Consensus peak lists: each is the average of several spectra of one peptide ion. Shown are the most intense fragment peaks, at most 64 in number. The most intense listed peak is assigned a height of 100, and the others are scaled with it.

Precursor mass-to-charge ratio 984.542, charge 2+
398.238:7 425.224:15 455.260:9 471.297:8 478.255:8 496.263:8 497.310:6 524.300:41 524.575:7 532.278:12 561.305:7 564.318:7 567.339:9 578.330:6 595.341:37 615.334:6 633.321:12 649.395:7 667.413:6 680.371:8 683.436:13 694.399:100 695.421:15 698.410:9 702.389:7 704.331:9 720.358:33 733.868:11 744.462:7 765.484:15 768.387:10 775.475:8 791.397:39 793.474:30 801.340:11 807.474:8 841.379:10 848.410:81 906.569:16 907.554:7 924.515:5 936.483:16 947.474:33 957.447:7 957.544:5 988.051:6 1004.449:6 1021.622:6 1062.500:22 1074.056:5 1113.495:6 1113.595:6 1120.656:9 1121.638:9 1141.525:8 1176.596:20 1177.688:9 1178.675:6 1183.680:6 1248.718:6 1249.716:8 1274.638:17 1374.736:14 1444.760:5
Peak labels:
| m/z | ion |
|---|---|
| 524.300 | b5 |
| 532.278 | y6 |
| 567.339 | a6 |
| 595.341 | b6 |
| 615.334 | y7-H2O |
| 633.321 | y7 |
| 694.399 | b7 |
| 720.358 | y8 |
| 765.484 | a8 |
| 775.475 | b8-H2O |
| 791.397 | y9 |
| 793.474 | b8 |
| 848.410 | y10 |
| 906.569 | b9 |
| 947.474 | y11 |
| 1062.500 | y12 |
| 1120.656 | b11 |
| 1177.688 | b12 |
| 1178.675 | b12 iso1 |
| 1248.718 | b13 |
| 1249.716 | b13 iso1 |
| 1274.638 | y14 |
| 1444.760 | y16 |
Match: VPVDLAVVLDVGASTGAGTAR
P(correct): 99%
Mods: none
Formula: C85H146N24O29
Calculated monoisotopic mass: 1967.0688 Da
Explained intensity: 61%
Cleavages seen: 11 of 20
Residues whose order the peaks leave open: V1-L5, G16-R21

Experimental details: The sample originates from Zea mays. These are CID spectra.